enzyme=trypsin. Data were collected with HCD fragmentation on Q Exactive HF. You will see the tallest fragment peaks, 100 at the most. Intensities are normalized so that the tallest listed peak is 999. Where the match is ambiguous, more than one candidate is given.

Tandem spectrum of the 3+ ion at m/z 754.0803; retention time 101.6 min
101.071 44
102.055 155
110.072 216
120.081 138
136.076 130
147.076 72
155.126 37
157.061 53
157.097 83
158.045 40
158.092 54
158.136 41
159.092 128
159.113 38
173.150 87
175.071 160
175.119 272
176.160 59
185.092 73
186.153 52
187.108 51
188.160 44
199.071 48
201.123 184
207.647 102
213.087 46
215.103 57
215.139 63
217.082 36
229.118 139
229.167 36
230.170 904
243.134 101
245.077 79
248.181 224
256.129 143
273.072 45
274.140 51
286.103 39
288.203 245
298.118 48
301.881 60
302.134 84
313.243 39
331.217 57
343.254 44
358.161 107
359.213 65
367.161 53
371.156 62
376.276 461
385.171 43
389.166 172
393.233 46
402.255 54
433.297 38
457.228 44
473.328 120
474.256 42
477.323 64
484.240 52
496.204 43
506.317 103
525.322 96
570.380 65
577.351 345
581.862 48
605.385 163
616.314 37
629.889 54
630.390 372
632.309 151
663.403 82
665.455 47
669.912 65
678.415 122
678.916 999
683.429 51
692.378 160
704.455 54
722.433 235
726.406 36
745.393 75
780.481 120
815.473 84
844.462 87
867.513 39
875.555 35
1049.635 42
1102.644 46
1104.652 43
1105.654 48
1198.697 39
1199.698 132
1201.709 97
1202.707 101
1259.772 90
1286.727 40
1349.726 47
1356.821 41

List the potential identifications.
SSVDLEWSPPLK(tmt)DGGSK(tmt) [0.99]

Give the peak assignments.
102.055	E immonium
147.076	a2
157.061	b2-H2O
159.092	W immonium
175.071	b2
230.170	whole tag
256.129	b3-H2O
274.140	b3
302.134	int(SVD)
358.161	int(DLE)
371.156	b4-H2O
376.276	y1
389.166	b4
457.228	int(VDLE)
484.240	b5-H2O
525.322	y6 2+
577.351	y4
581.862	y7 2+
630.390	y8 2+
665.455	int(PPLK(tmt))
669.912	y9-H2O 2+
678.916	y9 2+
683.429	int(PLK(tmt)D)
692.378	y5
722.433	y10 2+
780.481	int(PPLK(tmt)D)
815.473	y11 2+
1049.635	y6
1259.772	y8
1356.821	y9

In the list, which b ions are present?
b2, b3 and b4.

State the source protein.
Titin (Ttn, A2ASS6), residues 18224 to 18240.

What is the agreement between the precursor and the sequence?
Calculated m/z 754.0790 implies an error of +1.7 ppm.